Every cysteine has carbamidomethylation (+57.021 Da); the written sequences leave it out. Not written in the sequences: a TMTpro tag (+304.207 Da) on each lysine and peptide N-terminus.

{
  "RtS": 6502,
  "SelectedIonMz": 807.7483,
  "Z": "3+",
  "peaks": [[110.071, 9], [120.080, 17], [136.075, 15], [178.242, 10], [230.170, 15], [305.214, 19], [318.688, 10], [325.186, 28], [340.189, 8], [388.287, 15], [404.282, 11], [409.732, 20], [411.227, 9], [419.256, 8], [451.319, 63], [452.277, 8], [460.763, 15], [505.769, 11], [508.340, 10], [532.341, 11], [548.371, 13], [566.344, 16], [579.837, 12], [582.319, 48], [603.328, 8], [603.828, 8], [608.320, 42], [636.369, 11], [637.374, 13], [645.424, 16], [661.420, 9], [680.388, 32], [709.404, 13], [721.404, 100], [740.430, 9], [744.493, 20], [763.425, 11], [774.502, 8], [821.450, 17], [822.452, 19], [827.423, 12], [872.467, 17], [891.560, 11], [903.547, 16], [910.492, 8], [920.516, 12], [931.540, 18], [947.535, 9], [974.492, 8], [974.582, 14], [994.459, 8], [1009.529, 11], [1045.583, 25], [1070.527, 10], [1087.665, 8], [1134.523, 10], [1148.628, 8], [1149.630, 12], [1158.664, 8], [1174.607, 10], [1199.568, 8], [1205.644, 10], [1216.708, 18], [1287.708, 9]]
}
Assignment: STDLPLNIECFM(ox)NDK
Probability: 99%
Precursor mass error: +0.7 ppm | Share of listed intensity explained: 45% | Bond coverage: 11 of 14 | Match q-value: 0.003 | Protein match: Heat shock protein 105 kDa (HSPH1, Q92598) | Residues: 281-295 | Observed mass: 2420.223 Da | Cleavage: one end was not made by the enzyme | Order not shown by the fragments: S1-D3, P5-L6
Assignments:
ion	m/z
imm(F)	120.080
tag ion	305.214
PLN internal	325.186
y1+	451.319
y2+	566.344
b3+	608.320
y3+	680.388
b4+	721.404
y4-CH4SO+	763.425
y4+	827.423
a6+	903.547
y5-CH4SO+	910.492
b6+	931.540
y5+	974.492
b7+	1045.583
y6-CH4SO+	1070.527
y6+	1134.523
b8+	1158.664
y7-CH4SO+	1199.568
b9+	1287.708

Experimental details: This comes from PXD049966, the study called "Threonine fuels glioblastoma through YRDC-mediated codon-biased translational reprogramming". Origin (species): Homo sapiens. Sample details: strain: GSC456; material: glioblastoma stem cells; health: glioblastoma; fraction: 04. Proteolysis was carried out with trypsin. MS instrument: Orbitrap Fusion Lumos | fragmentation: HCD.